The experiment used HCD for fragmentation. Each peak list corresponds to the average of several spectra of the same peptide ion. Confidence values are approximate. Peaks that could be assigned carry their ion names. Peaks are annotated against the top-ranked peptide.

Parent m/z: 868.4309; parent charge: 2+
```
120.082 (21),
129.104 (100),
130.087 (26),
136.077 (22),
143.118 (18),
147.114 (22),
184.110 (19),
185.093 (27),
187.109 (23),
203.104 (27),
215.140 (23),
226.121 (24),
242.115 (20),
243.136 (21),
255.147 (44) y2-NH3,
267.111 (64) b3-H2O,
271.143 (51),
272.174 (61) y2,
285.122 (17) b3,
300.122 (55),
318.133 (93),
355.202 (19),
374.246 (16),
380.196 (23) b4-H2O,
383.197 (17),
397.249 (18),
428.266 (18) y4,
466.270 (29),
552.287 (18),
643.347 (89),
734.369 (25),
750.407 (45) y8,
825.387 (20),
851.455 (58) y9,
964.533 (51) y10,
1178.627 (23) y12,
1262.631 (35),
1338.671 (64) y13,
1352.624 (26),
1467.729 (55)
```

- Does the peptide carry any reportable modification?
  Yes. To report: carbamylation on S3 and carbamidomethylation on C5.

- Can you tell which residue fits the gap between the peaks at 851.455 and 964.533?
  The peaks are 113.078 apart, matching leucine or isoleucine (L/I) with residue mass 113.084.

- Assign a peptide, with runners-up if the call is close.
  - GPS[Carbamyl]IC[Carbamidomethyl]DVLTGGAHGVPR | almost certain, 99%

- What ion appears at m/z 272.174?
  Assignment for m/z 272.174: y2, i.e. the last 2 residues (PR), charge 1+.

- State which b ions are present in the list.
  b3.